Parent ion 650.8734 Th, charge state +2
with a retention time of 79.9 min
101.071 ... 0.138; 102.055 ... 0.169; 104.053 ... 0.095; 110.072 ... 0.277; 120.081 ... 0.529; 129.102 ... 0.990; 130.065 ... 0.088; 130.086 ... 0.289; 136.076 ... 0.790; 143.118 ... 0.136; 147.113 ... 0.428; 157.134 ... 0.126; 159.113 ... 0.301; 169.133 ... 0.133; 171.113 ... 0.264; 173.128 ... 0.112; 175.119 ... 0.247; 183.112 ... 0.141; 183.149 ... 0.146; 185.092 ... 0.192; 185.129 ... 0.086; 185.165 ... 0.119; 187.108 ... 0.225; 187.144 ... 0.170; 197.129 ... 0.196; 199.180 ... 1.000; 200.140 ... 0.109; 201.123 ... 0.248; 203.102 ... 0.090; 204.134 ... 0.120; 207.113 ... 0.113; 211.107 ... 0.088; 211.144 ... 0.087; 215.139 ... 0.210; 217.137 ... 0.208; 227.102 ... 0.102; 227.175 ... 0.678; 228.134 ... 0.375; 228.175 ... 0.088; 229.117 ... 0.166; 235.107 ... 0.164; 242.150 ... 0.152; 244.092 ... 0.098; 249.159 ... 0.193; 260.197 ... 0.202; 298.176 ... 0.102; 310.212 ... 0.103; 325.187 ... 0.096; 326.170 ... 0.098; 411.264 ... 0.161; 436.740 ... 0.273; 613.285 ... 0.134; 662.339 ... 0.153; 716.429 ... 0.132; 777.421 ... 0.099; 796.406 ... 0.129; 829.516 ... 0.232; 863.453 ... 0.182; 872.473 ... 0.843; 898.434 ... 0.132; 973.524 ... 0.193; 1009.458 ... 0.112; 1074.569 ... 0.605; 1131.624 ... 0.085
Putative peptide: ILTTPISAEDLK
Confidence: 99%
Runners-up: none close
Modifications: none | Precursor mass error: +2.8 ppm | Explained intensity: 43% | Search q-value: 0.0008 | Residues the ladder does not order: P5-I6, S7-D10
Marked peaks: y1 at 147.113, y2 at 260.197, y6 at 662.339, y8 at 872.473, y8^2 at 436.740, y9 at 973.524, y10 at 1074.569, b2 at 227.175, y1-H2O at 129.102, y1-NH3 at 130.086, b3-H2O at 310.212, b4-H2O at 411.264, a2 at 199.180, int(PIS) at 298.176, int(PISAED) at 613.285, immonium E at 102.055

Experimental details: Proteolysis: trypsin.